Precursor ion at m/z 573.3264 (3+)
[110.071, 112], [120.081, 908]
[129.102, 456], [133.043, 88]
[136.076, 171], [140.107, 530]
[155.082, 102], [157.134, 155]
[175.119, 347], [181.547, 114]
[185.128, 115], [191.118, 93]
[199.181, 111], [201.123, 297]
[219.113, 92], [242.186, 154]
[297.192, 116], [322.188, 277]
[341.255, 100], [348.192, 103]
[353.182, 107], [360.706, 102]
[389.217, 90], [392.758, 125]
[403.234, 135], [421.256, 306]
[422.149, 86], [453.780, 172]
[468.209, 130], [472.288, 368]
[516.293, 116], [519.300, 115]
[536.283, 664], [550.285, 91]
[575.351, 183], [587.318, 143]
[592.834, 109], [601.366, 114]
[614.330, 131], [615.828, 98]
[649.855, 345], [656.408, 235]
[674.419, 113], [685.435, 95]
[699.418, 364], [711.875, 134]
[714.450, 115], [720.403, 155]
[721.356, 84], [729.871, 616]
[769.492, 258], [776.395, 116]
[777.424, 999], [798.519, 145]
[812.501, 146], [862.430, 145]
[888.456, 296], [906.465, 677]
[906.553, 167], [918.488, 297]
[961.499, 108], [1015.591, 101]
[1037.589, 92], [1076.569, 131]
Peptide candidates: {"IKVFGPGIEGK(+56.03)DVFR": 0.90}
Modifications: propionylation on K11; Chemical formula: C81H128N20O21; Mass error: +0.6 ppm; Intensity explained: 44%; Bond coverage: 13 of 14; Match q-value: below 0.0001; Organism: Homo sapiens; Precursor neutral mass: 1716.957 Da; Stretches of unproven order: I1-K2
Matched peaks: [(175.12, "y1+"), (322.19, "y2+"), (421.26, "y3+"), (536.28, "y4+"), (720.40, "y5+"), (360.71, "y5++"), (777.42, "y6+"), (389.22, "y6++"), (906.47, "y7+"), (1076.57, "y9+"), (587.32, "y10++"), (615.83, "y11++"), (242.19, "b2+"), (341.26, "b3+"), (699.42, "b7+"), (812.50, "b8+"), (888.46, "y7-H2O+"), (155.08, "int(GP)"), (120.08, "imm. F")]

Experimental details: Organisms in this study: Escherichia coli and Homo sapiens. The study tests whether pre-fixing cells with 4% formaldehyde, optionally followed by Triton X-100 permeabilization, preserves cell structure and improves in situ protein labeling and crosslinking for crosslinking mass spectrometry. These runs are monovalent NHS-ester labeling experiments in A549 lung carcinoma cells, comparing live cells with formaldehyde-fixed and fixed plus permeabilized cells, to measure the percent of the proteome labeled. Conditions of this sample: strain: A549; material: cells; treatment: 4% formaldehyde fixation; dose: 1 mM labeling reagent; time: 30 min labeling; medium: Ham's F-12K with 10% FBS. Digestion of the proteins employed trypsin. Acquisition details: instrument Orbitrap Eclipse, fragmentation HCD.